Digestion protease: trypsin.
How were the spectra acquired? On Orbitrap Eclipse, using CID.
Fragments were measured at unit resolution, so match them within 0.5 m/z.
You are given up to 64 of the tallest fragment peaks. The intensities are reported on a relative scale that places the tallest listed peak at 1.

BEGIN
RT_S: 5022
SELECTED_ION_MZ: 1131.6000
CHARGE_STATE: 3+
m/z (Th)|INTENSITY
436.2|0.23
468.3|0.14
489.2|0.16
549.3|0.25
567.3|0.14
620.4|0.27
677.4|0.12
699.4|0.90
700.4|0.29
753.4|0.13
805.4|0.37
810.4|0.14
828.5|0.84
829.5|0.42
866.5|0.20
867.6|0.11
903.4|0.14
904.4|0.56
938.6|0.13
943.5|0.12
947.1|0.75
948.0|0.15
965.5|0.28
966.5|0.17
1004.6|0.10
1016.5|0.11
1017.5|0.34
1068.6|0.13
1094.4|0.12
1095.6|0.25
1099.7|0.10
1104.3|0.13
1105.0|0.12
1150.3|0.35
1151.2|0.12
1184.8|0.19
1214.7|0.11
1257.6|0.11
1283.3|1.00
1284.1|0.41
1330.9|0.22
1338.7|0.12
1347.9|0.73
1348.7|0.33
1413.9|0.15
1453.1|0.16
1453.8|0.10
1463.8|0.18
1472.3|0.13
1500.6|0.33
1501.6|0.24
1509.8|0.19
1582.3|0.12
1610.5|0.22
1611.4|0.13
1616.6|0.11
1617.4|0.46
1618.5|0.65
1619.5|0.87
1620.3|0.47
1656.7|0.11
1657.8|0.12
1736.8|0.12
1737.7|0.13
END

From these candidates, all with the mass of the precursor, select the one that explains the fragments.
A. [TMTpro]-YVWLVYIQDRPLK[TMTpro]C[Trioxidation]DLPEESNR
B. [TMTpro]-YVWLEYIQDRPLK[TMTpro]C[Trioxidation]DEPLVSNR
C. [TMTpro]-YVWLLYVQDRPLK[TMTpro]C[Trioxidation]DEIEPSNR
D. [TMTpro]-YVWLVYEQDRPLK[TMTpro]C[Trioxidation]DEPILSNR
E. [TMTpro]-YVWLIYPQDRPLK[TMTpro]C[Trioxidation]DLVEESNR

D
Matched b and y ions stand at 10 for A, 6 for B, 8 for C, 24 for D and 9 for E.

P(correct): 90%
Annotation: 468.3 -> b1 | 489.2 -> y4 | 549.3 -> b2-18 | 567.3 -> b2 | 699.4 -> y6 | 700.4 -> y6 isotope | 753.4 -> b3 | 810.4 -> y7-18 or y17(3+) | 828.5 -> y7 | 829.5 -> y7 isotope | 866.5 -> b4 | 867.6 -> b4 isotope | 943.5 -> y8 | 947.1 -> y13(2+) | 965.5 -> b5 | 966.5 -> b5 isotope | 1004.6 -> y14(2+) | 1068.6 -> y15(2+) | 1094.4 -> y9 | 1150.3 -> b13(2+) | 1214.7 -> y17(2+) | 1257.6 -> b7 | 1283.3 -> b15(2+) | 1338.7 -> b16-18(2+) | 1347.9 -> b16(2+) | 1413.9 -> y20(2+) | 1453.1 -> b18(2+) | 1500.6 -> b9 | 1501.6 -> b9 isotope | 1509.8 -> y10-17 or b19(2+) | 1656.7 -> b10 | 1657.8 -> b10 isotope | 1736.8 -> y12 | 1737.7 -> y12 isotope